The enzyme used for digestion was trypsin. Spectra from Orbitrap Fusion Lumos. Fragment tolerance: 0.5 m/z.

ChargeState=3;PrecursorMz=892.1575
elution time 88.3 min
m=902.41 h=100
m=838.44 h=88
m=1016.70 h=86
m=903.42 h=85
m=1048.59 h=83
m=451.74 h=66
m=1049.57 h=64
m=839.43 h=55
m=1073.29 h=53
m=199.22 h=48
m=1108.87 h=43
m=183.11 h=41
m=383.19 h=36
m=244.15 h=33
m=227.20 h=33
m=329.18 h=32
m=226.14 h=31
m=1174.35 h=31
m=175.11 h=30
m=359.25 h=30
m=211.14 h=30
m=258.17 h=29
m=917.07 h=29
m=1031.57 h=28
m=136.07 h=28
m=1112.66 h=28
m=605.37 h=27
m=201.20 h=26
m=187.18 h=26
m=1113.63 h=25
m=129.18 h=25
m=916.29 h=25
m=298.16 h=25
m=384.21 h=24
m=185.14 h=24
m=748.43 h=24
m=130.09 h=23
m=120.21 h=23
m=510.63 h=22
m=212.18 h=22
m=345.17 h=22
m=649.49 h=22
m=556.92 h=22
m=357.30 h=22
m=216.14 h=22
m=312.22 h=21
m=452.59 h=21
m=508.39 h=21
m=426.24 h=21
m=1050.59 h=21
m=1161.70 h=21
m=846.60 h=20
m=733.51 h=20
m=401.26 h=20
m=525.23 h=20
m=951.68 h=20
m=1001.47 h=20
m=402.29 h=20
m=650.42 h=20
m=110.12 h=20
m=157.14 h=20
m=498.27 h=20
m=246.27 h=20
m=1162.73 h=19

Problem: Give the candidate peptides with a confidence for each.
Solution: {"LLAITHVSNVLGTENPLPDM[+15.9949]IALAR": 0.99}

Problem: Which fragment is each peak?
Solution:
- 175.11: y1
- 246.27: y2
- 359.25: y3
- 902.41: y8
- 451.74: y8++
- 508.39: y9++
- 1112.66: y10
- 556.92: y10++
- 227.20: b2
- 298.16: b3
- 649.49: b6
- 748.43: b7
- 1048.59: b10
- 1161.70: b11
- 157.14: y1-H2O
- 1031.57: b10-NH3
- 199.22: a2
- 110.12: immonium H
- 1049.57: b10 isotope

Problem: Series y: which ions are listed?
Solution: y1, y2, y3, y8, y9 and y10.

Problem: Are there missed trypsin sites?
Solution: Missed cleavages: none.

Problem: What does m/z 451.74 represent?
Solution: At m/z 451.74 the ion is y8++, which denotes the last 8 residues (PDMIALAR), charge 2+.